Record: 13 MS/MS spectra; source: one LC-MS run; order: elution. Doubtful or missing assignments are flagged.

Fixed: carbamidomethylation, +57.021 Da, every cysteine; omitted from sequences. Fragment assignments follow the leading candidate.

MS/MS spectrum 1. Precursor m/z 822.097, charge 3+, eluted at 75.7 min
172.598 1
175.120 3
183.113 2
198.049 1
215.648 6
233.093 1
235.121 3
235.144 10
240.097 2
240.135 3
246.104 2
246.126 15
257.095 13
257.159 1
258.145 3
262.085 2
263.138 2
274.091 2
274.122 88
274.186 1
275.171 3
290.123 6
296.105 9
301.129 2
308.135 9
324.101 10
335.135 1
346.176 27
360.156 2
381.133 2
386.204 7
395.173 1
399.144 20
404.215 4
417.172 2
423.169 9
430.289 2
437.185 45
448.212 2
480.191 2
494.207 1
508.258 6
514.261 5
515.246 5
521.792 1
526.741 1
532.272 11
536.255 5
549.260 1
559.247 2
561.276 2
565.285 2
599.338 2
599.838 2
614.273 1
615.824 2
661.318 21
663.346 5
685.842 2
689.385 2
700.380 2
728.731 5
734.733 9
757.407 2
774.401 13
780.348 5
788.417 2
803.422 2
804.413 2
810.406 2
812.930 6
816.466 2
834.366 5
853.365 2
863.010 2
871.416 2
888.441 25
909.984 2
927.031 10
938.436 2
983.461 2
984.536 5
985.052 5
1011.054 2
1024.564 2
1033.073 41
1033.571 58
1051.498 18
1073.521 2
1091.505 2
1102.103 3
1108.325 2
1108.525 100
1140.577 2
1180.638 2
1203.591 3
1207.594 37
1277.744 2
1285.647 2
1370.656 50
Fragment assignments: 1033.571: y20++ isotope, 1033.073: y20++, 399.144: b3+, 927.031: y18++, 734.733: y21+++, 215.648: y3++, 984.536: y19++, 175.120: y1+, 1180.638: y11-NH3+, 430.289: y3+, 599.838: y11++ isotope, 816.466: y7+, 381.133: b3-H2O+, 262.085: b2+, 1024.564: y20-NH3++, 863.010: y16++, 700.380: y13++, 599.338: y11++
Best hit: TCHPDGAILVTTPQGVAISDVRR picked at isotope +1 (confidence 0.90)
Chemical formula: C104H175N33O34S
Backbone bonds with an ion: 10 of 22
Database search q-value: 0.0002

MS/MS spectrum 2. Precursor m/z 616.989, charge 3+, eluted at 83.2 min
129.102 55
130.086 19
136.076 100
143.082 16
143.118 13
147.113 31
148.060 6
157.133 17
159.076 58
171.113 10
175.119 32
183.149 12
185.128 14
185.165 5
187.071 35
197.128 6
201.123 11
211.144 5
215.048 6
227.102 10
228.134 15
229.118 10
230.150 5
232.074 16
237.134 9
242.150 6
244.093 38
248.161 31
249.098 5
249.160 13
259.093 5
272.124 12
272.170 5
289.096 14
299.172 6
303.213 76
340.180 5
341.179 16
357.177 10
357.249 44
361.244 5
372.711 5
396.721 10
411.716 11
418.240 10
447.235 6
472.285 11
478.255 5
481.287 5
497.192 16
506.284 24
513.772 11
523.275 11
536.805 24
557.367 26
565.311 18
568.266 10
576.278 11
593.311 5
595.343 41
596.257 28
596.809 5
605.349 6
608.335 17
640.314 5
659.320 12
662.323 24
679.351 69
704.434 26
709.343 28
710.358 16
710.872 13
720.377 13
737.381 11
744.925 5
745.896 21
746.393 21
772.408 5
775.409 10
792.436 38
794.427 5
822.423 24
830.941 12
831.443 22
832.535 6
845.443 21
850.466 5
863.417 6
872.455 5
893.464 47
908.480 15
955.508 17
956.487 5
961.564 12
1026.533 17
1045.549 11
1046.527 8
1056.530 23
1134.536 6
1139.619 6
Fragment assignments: 159.076: a2+, 129.102: y1-H2O+, 357.249: y3+, 244.093: b3+, 187.071: b2+, 147.113: y1+, 822.423: y15-NH3++, 831.443: y15++ isotope, 746.393: y13++ isotope, 745.896: y13++, 130.086: y1-NH3+, 908.480: y8+, 830.941: y15++, 1045.549: y9+, 523.275: y9++, 737.381: y13-NH3++, 357.177: b4+, 299.172: internal-AIN, 242.150: internal-AGL, 596.809: y10++
Best hit: DAGLAINFHGDELHPIK picked at isotope +2 (confidence 0.98)
Chemical formula: C83H127N23O25
Backbone bonds with an ion: 8 of 16
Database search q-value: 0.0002

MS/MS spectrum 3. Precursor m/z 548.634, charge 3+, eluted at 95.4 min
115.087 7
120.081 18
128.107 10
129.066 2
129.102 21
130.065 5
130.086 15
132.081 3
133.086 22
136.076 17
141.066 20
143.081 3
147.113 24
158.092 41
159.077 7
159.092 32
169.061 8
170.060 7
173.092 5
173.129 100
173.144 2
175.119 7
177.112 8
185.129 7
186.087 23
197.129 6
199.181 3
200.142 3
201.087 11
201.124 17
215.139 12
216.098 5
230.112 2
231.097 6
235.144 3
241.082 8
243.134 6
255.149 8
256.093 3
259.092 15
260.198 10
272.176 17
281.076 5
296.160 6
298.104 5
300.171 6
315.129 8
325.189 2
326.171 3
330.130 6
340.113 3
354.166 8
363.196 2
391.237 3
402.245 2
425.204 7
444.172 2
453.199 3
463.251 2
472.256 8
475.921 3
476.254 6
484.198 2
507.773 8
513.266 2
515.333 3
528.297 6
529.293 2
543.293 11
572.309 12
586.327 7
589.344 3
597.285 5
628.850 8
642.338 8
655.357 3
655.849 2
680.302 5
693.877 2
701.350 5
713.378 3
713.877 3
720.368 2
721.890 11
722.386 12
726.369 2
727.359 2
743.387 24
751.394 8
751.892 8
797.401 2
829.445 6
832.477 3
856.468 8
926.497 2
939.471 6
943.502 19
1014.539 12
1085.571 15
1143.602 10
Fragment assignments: 173.129: a2+, 159.092: imm(W), 147.113: y1+, 129.102: y1-H2O+, 201.124: b2+, 136.076: imm(Y), 130.086: y1-NH3+, 572.309: y9++, 722.386: y11++ isotope, 721.890: y11++, 1143.602: y9+, 260.198: y2+, 628.850: y10++, 586.327: y4+, 829.445: y6+, 701.350: y5+, 713.877: y11-NH3++ isotope, 713.378: y11-NH3++, 513.266: y8-NH3++, 529.293: b9++
Best hit: SIWLTNVKDYYIK picked at isotope +1 (confidence 0.99)
Chemical formula: C79H119N17O21
Backbone bonds with an ion: 8 of 12
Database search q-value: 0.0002

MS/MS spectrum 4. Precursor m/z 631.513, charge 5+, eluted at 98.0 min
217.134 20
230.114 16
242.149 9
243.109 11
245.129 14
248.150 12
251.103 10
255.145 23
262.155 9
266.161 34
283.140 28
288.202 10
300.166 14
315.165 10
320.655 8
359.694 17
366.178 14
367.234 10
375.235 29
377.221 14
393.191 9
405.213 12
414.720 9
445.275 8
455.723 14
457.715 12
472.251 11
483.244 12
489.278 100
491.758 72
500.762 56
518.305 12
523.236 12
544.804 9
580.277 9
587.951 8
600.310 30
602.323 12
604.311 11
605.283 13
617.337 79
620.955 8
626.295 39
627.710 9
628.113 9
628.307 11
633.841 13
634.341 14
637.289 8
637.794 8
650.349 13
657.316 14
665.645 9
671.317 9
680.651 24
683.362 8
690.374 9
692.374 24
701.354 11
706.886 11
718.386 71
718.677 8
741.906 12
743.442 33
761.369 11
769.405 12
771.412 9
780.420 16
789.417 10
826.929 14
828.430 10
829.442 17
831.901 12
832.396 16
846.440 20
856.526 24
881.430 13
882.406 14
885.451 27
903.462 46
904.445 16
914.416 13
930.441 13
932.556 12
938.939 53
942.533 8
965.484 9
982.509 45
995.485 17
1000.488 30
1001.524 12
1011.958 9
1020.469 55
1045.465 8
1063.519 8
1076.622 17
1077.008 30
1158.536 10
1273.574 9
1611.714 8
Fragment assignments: 489.278: y4+, 617.337: y5+, 491.758: y10-H2O++, 718.386: y6+, 500.762: y10++, 1020.469: b16++, 938.939: b15++, 903.462: y9+, 982.509: y10-H2O+, 626.295: b15+++, 266.161: b2+, 1077.008: b17++, 600.310: y5-NH3+, 375.235: y3+, 283.140: internal-PGGA, 885.451: y9-H2O+, 680.651: b16+++, 846.440: y8+, 359.694: y6++, 832.396: b13++ isotope, 230.114: internal-TQ, 657.316: b5+, 300.166: y5-H2O++, 881.430: b14++, 914.416: b7+, 248.150: b2-H2O+, 523.236: b8++, 831.901: b13++, 457.715: b7++, 472.251: y4-NH3+, 243.109: internal-QN, 701.354: y6-NH3+, 1158.536: b9+, 288.202: y2+, 789.417: y7+, 315.165: internal-NSI, 828.430: y8-H2O+, 1273.574: b10+, 1011.958: b16-NH3++, 771.412: y7-H2O+, 414.720: y8-H2O++, 393.191: b6++, 627.710: precursor-H2O^5, 587.951: b14+++, 1045.465: b8+, 637.794: b10++ isotope, 637.289: b10++
Best hit: HKPMYQEMIDKFNVDYLPGGATQNSIR picked at isotope +1 (confidence 0.99)
Chemical formula: C139H214N38O42S2
Backbone bonds with an ion: 20 of 26
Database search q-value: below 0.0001

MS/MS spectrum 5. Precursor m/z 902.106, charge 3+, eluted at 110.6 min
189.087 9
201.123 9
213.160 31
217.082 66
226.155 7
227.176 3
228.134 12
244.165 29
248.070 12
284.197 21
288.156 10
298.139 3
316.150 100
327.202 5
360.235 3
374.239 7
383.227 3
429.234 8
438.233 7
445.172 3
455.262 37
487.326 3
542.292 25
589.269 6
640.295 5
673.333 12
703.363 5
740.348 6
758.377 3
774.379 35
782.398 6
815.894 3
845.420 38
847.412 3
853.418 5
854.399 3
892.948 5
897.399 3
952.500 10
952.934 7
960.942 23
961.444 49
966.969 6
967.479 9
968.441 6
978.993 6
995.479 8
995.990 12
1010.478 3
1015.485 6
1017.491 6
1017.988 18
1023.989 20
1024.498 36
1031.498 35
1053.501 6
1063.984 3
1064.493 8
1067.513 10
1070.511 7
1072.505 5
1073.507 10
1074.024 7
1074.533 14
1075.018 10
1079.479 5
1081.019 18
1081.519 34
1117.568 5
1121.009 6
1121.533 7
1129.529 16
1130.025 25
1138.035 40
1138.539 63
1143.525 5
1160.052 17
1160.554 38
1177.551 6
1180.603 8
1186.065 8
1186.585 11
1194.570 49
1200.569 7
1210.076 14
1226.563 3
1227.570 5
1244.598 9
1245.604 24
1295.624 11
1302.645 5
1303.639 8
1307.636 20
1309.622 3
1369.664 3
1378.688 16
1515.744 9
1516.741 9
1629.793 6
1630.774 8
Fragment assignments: 316.150: b3+, 217.082: b2+, 1138.539: y21++ isotope, 1194.570: y10+, 1138.035: y21++, 845.420: y8+, 455.262: y4+, 1024.498: y19++ isotope, 1031.498: y9+, 774.379: y7+, 1081.519: b20++, 213.160: internal-VI, 244.165: y2+, 542.292: y5+, 1130.025: y21-NH3++ isotope, 1307.636: y11+, 1023.989: y19++, 1081.019: y20++, 1129.529: y21-NH3++, 1378.688: y12+, 1074.533: b11+, 673.333: y6+, 228.134: y4++, 288.156: a3+, 1516.741: y13+ isotope, 189.087: a2+, 967.479: y17++ isotope, 1515.744: y13+, 995.479: y18++, 429.234: b4+, 1186.065: y22-NH3++, 226.155: y2-H2O+, 438.233: y4-NH3+, 589.269: y10-NH3++, 966.969: y17++, 1629.793: y14+, 1015.485: y19-NH3++, 1177.551: y10-NH3+, 640.295: b6-NH3+, 1072.505: b20-H2O++, 327.202: internal-VIN, 758.377: y13++, 298.139: b3-H2O+
Best hit: TDVINNGGGFVNHALYWATMSPNPK picked at isotope +1 (confidence 0.95)
Chemical formula: C121H179N33O36S
Backbone bonds with an ion: 19 of 24
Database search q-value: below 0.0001

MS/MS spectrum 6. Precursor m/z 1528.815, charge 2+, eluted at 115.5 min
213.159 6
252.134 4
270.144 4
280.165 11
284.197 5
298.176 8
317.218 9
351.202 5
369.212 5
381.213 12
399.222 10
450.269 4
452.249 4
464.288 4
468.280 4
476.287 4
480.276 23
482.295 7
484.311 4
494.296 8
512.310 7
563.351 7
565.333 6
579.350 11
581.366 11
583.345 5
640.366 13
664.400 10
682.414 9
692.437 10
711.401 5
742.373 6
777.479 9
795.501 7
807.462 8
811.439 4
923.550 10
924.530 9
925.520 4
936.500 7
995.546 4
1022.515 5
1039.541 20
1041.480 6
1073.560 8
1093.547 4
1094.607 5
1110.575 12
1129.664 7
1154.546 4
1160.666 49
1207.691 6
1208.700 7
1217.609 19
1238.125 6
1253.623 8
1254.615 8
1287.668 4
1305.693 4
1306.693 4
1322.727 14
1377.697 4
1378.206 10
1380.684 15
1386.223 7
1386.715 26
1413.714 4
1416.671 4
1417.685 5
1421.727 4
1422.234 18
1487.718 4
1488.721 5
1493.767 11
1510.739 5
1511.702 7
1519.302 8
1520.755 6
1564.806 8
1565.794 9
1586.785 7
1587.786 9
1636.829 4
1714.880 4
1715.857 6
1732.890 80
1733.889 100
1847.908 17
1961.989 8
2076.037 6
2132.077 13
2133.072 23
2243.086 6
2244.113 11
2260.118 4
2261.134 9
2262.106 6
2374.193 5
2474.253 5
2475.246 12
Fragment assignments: 1733.889: y16+ isotope, 1732.890: y16+, 1386.715: y26++ isotope, 2133.072: y20+ isotope, 480.276: y4+, 1217.609: y11+, 1422.234: y27++ isotope, 1847.908: y17+, 1380.684: y12+, 1322.727: b13+, 2132.077: y20+, 640.366: internal-PTVTLQ, 2475.246: y23+ isotope, 1493.767: y13+, 280.165: internal-PTV-H2O, 581.366: b6+, 579.350: y5+, 664.400: b7-H2O+, 1378.206: y26-NH3++ isotope, 692.437: y6+, 923.550: b9+, 399.222: internal-PTVT, 2261.134: y21+ isotope, 317.218: y3+, 777.479: b8-H2O+, 682.414: b7+, 1564.806: y14+, 1073.560: y9+, 298.176: internal-PTV, 807.462: y7+, 1519.302: precursor-NH3++, 936.500: y8+, 1208.700: b12+ isotope, 563.351: b6-H2O+, 795.501: b8+, 1386.223: y26++, 482.295: b5+, 512.310: internal-PTVTL, 1715.857: y16-NH3+, 2243.086: y21-NH3+, 1207.691: b12+, 213.159: b2+, 2474.253: y23+, 284.197: b3+, 1094.607: b11+, 369.212: internal-VAPT, 464.288: b5-H2O+, 2260.118: y21+, 1306.693: b13-NH3+ isotope, 252.134: internal-APT-H2O, 1377.697: y26-NH3++, 1305.693: b13-NH3+, 270.144: internal-APT, 1714.880: y16-H2O+, 1421.727: y27++
Best hit: IVAPTVTLQGNLDPAALYGSHEDIVYAVK picked at isotope +2 (confidence 0.80); else IVAPTVTLQGN[Deamidated]LDPAALYGSHEDIVYAVK picked at isotope +1 (confidence 0.15)

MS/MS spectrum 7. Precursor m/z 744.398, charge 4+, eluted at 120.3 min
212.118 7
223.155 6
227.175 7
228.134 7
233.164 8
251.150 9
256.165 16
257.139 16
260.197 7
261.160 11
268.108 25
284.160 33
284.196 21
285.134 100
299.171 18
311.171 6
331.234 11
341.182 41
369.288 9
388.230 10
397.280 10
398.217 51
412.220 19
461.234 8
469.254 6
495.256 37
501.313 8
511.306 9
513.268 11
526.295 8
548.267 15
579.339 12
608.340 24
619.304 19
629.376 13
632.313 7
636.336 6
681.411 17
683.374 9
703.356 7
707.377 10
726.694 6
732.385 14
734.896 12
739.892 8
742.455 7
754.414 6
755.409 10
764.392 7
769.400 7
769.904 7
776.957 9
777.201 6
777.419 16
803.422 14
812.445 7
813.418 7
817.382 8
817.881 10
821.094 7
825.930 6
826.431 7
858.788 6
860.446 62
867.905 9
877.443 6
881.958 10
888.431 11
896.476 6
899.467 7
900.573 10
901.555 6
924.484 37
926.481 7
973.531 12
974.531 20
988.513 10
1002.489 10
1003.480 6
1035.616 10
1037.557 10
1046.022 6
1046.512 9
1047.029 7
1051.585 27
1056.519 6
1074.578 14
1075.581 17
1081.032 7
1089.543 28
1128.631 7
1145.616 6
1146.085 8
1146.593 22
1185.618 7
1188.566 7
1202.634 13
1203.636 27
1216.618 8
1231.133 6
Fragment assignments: 285.134: b2+, 398.217: b3+, 924.484: y8+, 1089.543: y20++, 1146.593: y21++ isotope, 284.196: internal-LLG, 681.411: b6+, 257.139: a2+, 777.419: y7+, 732.385: b20+++, 1202.634: y22++, 331.234: y3+, 397.280: internal-LLGL, 988.513: y18++, 1037.557: y9+, 881.958: y15++, 511.306: b4+, 683.374: b19+++, 1146.085: y21++, 821.094: y23+++, 769.904: y13++, 813.418: y14++, 899.467: b17++, 1081.032: y20-NH3++, 260.197: y2+, 764.392: y21+++, 1046.022: y19++, 1231.133: y23++, 636.336: y11-NH3++, 726.694: y20+++, 858.788: y24+++, 896.476: y25+++
Best hit: FHLLGLISDGGVHSHINHLFSMVEALK picked at isotope +3 (confidence 0.99)
Chemical formula: C136H211N37O36S
Backbone bonds with an ion: 17 of 26
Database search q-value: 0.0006

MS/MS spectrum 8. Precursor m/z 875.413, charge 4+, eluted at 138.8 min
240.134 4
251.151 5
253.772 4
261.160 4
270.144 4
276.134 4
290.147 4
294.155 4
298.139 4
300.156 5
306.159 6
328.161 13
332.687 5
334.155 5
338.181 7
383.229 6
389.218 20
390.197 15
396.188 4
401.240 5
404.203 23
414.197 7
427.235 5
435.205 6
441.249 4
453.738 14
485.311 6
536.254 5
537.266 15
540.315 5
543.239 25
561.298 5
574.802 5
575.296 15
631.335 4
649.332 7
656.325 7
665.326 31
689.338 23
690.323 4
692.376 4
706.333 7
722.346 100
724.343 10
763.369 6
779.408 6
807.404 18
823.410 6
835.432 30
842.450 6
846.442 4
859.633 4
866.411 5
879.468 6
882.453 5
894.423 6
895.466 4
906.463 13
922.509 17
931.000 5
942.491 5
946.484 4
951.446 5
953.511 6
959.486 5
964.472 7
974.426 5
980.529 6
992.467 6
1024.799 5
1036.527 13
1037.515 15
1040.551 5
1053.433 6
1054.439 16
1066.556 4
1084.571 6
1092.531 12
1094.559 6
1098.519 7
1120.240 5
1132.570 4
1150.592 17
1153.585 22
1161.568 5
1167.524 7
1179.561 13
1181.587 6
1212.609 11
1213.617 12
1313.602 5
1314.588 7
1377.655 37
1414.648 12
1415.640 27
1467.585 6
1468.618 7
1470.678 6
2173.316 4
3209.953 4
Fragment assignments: 722.346: y8+, 1377.655: y15+, 665.326: y7+, 835.432: y9+, 543.239: internal-PTSGAE, 689.338: y15++, 389.218: b3+, 537.266: y5+, 575.296: b4+, 390.197: y4+, 1179.561: y13+, 1092.531: y12+, 964.472: y10+, 706.333: b5+, 414.197: internal-PTSGA, 1467.585: b13+, 300.156: internal-EIG, 959.486: y20++, 974.426: b8-NH3+, 261.160: b2+, 276.134: internal-GAF
Best hit: LFQWMGPMGSDCGIVN[Deamidated]VNIPTSGAEIGGAFGGEK picked at isotope +1 (confidence 0.40); else LFQWMGPMGSDCGIVNVN[Deamidated]IPTSGAEIGGAFGGEK picked at isotope +1 (confidence 0.25); else LFQWMGPMGSDCGIVNVNIPTSGAEIGGAFGGEK picked at isotope +2 (confidence 0.20)

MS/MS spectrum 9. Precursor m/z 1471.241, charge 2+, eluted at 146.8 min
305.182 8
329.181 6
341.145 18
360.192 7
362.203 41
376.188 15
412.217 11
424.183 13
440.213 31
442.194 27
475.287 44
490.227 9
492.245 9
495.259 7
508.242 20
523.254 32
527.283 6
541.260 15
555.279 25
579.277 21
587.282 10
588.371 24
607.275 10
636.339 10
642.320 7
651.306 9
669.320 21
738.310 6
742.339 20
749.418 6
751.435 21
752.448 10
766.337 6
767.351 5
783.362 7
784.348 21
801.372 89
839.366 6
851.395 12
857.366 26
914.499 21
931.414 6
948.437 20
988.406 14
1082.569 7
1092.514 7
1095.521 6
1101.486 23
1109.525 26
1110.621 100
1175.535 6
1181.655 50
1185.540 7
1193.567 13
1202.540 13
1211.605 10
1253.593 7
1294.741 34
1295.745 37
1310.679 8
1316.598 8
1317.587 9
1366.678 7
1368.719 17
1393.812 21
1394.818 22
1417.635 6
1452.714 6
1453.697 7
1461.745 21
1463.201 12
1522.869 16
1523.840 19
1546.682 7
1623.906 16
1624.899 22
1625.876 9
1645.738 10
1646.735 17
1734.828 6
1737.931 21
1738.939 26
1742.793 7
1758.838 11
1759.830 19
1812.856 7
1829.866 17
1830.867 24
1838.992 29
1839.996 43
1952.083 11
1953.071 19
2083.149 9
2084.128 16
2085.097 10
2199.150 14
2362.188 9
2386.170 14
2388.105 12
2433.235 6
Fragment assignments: 1110.621: y10+, 1181.655: y11+, 475.287: y5+, 1839.996: y17+ isotope, 362.203: y4+, 1295.745: y12+ isotope, 1294.741: y12+, 523.254: internal-PVYY, 1838.992: y17+, 1738.939: y16+ isotope, 857.366: b7+, 1830.867: b16+ isotope, 588.371: y6+, 1101.486: b9+, 1394.818: y13+ isotope, 1624.899: y15+ isotope, 1461.745: precursor-NH3++, 579.277: b5+, 751.435: y7+, 914.499: y8+, 1393.812: y13+, 1737.931: y16+, 508.242: b4+, 742.339: b6+, 1953.071: y18+ isotope, 1759.830: b15+ isotope, 1646.735: b14+ isotope, 1829.866: b16+, 1623.906: y15+, 1522.869: y14+, 988.406: b8+, 1202.540: b10+, 1952.083: y18+, 1758.838: b15+, 1645.738: b14+, 636.339: internal-PVYYI, 490.227: b4-H2O+, 492.245: internal-YKEA, 1316.598: b11+, 305.182: y3+, 1812.856: b16-NH3+, 1546.682: b13+, 360.192: internal-PVY, 1417.635: b12+, 329.181: internal-KEA, 839.366: b7-H2O+
Best hit: SYKEAYDMLTNTEVLAPVYYILGGTK picked at isotope +2 (confidence 0.99)
Chemical formula: C135H207N29O42S
Backbone bonds with an ion: 19 of 25
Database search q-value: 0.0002

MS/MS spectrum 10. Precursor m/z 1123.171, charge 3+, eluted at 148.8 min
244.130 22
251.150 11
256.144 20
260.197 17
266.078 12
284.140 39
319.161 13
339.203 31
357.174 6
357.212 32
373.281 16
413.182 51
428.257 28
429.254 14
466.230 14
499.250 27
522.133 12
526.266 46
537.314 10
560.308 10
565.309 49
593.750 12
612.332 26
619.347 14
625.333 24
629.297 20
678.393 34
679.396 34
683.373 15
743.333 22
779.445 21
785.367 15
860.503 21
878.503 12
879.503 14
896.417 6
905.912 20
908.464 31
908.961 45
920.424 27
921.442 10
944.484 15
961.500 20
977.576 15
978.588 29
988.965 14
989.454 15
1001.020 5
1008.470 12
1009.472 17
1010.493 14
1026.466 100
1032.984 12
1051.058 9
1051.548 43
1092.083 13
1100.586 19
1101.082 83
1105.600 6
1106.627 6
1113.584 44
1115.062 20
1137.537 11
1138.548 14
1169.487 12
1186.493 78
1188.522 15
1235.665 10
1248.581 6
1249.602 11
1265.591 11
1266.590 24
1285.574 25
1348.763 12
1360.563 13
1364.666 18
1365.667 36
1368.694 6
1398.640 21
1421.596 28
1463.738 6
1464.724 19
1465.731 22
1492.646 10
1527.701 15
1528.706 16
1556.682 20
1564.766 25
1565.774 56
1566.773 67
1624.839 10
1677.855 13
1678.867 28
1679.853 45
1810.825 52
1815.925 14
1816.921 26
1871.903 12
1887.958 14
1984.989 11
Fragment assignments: 1026.466: y8+, 1186.493: y9+, 1810.825: y14+, 413.182: internal-PWE, 526.266: internal-PWEL, 499.250: b6+, 612.332: b7+, 1285.574: y10+, 625.333: internal-PWELV, 743.333: y6+, 1398.640: y11+, 905.912: y14++, 629.297: y5+, 1556.682: b16+, 1009.472: y8-H2O+ isotope, 1528.706: y12+ isotope, 683.373: b8+, 1527.701: y12+, 785.367: internal-PWELVC, 466.230: y4+, 319.161: y3+, 1360.563: b14+, 593.750: y9++, 1169.487: y9-NH3+, 1008.470: y8-H2O+, 357.174: b4+
Best hit: GVEAAALANDACGCPVPWELVCPWNYFDGK picked at isotope +1 (confidence 0.98)
Chemical formula: C150H216N38O45S3
Backbone bonds with an ion: 15 of 29
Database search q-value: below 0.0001

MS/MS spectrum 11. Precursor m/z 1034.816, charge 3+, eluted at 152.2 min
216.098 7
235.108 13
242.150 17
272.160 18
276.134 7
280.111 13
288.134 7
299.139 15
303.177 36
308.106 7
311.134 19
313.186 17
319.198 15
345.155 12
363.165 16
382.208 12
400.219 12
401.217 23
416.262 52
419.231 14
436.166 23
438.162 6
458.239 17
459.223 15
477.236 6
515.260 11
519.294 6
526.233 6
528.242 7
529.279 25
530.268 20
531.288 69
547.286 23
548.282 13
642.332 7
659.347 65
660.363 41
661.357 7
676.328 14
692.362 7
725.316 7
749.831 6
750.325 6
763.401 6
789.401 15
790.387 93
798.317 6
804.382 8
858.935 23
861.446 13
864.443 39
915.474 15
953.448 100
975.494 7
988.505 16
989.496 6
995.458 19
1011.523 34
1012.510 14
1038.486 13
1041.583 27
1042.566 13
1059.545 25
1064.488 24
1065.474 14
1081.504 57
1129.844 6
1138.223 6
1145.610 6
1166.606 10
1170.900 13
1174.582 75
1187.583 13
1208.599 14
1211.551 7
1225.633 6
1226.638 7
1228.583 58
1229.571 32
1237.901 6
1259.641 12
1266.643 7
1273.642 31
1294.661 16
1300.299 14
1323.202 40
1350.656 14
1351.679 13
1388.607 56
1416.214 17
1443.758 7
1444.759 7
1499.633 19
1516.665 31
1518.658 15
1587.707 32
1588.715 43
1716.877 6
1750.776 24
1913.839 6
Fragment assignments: 953.448: y7+, 790.387: y6+, 531.288: y4+, 659.347: y5+, 1228.583: y9+, 1081.504: y8+, 1388.607: y10+, 416.262: y3+, 1588.715: y12+ isotope, 660.363: b6+, 303.177: y2+, 1587.707: y12+, 1516.665: y11+, 529.279: b5-H2O+, 1059.545: b10+, 1064.488: y8-NH3+, 1750.776: y13+, 547.286: b5+, 436.166: internal-QCF, 530.268: b5-NH3+, 1499.633: y11-NH3+, 313.186: b3+, 242.150: internal-LQ, 988.505: b9+, 363.165: internal-QSF, 789.401: b7+, 1350.656: b12+, 280.111: internal-CF-CO, 235.108: internal-SF, 382.208: b4-H2O+, 345.155: internal-QSF-H2O, 400.219: b4+, 276.134: internal-FQ, 1211.551: y9-NH3+, 308.106: internal-CF, 216.098: internal-QS, 526.233: internal-AQYY, 519.294: a5+, 477.236: y7++, 1913.839: y14+, 750.325: y11-NH3++, 749.831: y11-H2O++
Best hit: ALQSFIEAQAQYYAQCFQYMQDLQR picked at isotope +2 (confidence 0.98)
Chemical formula: C138H202N36O42S2
Backbone bonds with an ion: 20 of 24
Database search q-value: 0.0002

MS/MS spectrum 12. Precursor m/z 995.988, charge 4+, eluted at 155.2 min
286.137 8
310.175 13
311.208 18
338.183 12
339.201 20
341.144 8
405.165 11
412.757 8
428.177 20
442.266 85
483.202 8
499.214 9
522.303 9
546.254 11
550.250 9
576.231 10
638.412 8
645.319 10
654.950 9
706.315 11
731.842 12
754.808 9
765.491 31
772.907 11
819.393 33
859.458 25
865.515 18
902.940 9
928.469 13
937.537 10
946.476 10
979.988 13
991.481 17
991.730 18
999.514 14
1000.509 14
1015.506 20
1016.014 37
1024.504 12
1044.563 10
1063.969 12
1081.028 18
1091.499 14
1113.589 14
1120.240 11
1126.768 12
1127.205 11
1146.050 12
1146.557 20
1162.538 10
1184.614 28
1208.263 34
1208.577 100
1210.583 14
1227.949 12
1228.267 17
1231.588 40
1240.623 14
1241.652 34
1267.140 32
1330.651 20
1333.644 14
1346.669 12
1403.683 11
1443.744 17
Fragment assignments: 1231.588: y10+, 1016.014: y18++ isotope, 1208.263: y32+++, 339.201: b4-H2O+, 1015.506: y18++, 1330.651: y11+, 1081.028: y19++, 1443.744: y12+, 979.988: y17++, 310.175: y2+
Best hit: AATLPDNEHLLSGQLEEMAMDVAVLVYEKEDVSAYK picked at isotope +2 (confidence 0.40); else AATLPDN[Deamidated]EHLLSGQLEEMAMDVAVLVYEKEDVSAYK picked at isotope +1 (confidence 0.15)

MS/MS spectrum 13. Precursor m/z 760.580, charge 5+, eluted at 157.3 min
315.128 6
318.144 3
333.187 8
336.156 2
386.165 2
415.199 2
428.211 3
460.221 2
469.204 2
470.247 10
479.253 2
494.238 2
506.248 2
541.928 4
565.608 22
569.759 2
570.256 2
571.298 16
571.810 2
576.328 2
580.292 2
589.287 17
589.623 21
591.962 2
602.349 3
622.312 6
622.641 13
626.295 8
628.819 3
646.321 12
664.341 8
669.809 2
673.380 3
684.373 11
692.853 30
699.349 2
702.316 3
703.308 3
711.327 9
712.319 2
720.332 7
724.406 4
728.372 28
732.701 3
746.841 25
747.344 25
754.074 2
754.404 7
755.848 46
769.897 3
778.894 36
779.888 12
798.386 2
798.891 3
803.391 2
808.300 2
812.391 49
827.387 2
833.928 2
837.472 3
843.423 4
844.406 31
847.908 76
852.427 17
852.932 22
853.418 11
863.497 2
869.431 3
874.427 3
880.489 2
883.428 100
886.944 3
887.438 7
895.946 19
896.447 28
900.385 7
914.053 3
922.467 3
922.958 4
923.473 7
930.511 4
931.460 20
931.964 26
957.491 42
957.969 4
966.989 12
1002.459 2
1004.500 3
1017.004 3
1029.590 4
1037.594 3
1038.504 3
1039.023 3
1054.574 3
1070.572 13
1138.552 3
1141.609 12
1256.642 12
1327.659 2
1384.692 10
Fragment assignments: 883.428: b17++, 847.908: b16++, 812.391: b15++, 755.848: b14++, 957.491: y8+, 778.894: y15++, 844.406: y7+, 692.853: y13++, 728.372: y14++, 896.447: y17++ isotope, 931.964: y18++ isotope, 747.344: b14-NH3++, 746.841: b14-H2O++, 565.608: b16+++, 852.932: y16++ isotope, 589.623: b17+++ isotope, 931.460: y18++, 895.946: y17++, 852.427: y16++, 589.287: b17+++, 571.298: y5+, 1070.572: y9+, 622.641: b18+++ isotope, 1256.642: y11+, 1141.609: y10+, 966.989: y19++, 684.373: y6+, 470.247: y4+, 1384.692: y13+, 711.327: b13-H2O++, 333.187: y3+, 626.295: b11++, 664.341: y12++, 887.438: y17-NH3++, 900.385: b8+, 720.332: b13++, 622.312: b18+++, 315.128: internal-AGAD, 541.928: b15+++, 922.958: y18-NH3++, 843.423: y16-H2O++, 957.969: y19-H2O++, 628.819: y11++, 886.944: y17-H2O++, 874.427: b17-H2O++, 318.144: internal-SFT-H2O, 769.897: y15-H2O++, 1038.504: b31+++, 922.467: y18-H2O++, 803.391: b15-H2O++, 669.809: b12++, 336.156: internal-SFT, 479.253: y8++, 827.387: y7-NH3+, 494.238: b4+, 1327.659: y12+
Best hit: HNLEGYADTHISTAIAAVAASFTAGADAIICLTHTGR picked at isotope +2 (confidence 0.99)
Chemical formula: C164H258N48O54S
Backbone bonds with an ion: 26 of 36
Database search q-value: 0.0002

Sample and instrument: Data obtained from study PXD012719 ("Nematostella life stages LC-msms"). Species: Nematostella vectensis. Enzymatic digestion was performed using trypsin. The instrument in this experiment was Q Exactive; ions were fragmented by HCD.